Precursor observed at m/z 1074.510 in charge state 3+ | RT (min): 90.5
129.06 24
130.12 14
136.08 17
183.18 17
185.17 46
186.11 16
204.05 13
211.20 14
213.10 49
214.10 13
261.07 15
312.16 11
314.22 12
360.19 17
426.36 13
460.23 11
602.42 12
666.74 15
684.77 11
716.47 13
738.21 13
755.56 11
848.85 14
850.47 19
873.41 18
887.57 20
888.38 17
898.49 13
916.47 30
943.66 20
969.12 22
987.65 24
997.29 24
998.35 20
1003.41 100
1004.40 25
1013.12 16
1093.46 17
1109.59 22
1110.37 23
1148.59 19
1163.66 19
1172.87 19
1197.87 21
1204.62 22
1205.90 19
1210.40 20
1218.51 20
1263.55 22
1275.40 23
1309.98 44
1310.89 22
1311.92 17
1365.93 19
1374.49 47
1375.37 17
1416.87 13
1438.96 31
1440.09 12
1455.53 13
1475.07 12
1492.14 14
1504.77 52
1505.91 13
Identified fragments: y1-H2O+ at 129.06, a2+ at 185.17, b2+ at 213.10, y4+ at 360.19, b5+ at 602.42, y7+ at 716.47, y19++ at 987.65, y11+ at 1204.62, b25++ at 1374.49, y28++ at 1504.77
Sequence: LVMEECPLTCEAQANDAAKELMDKIN[+0.9840]AAAK (probable, 85%); something unlisted (unlikely, 15%)
PTMs: deamidation on N26; Explained intensity: 23%; Bond coverage: 7 of 29; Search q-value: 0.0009; From protein: Raftlin-2 (Rftn2, Q8CHX7); Protein positions: 122-151; Taxon: Mus musculus; Observed mass: 3220.508 Da

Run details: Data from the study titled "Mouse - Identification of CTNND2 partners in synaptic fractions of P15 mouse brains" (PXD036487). organism=Mus musculus. Recorded for this sample: strain: Swiss; material: brain synaptic membrane fraction; time: postnatal day 15. Protease used: trypsin. For these measurements the instrument was Orbitrap Fusion and fragmentation was done by HCD. Fragment masses are of low resolution, good to about 0.5 m/z.